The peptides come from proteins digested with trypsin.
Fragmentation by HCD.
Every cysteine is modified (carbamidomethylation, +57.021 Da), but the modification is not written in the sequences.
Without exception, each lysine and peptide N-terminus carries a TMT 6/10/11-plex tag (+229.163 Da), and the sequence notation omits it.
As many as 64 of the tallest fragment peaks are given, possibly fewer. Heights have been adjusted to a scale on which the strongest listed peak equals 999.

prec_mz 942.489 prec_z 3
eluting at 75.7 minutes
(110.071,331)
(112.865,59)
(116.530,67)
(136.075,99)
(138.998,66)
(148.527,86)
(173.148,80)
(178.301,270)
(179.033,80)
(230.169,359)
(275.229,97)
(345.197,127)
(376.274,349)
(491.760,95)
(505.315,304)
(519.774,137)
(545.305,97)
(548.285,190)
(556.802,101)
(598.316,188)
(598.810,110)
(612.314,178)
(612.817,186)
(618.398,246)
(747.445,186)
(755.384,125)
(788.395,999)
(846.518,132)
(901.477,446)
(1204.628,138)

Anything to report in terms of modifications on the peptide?
No reportable modification.

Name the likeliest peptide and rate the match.
DLSQDIHGQLGDIDQDVEIEK (prob. 0.99)

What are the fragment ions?
788.40: b5, 901.48: b6, 230.17: cleaved tag, 376.27: y1, 110.07: H immonium, 505.32: y2, 618.40: y3, 548.29: b8²⁺, 747.45: y4, 612.82: b9²⁺ 13C, 612.31: b9²⁺, 1204.63: y8, 519.77: b7²⁺, 846.52: y5, 345.20: b1, 545.31: b3

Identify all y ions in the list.
y1, y2, y3, y4, y5 and y8.

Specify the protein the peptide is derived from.
Fanconi anemia group I protein homolog (Fanci, Q8K368, Mus musculus), residues 1044 to 1064.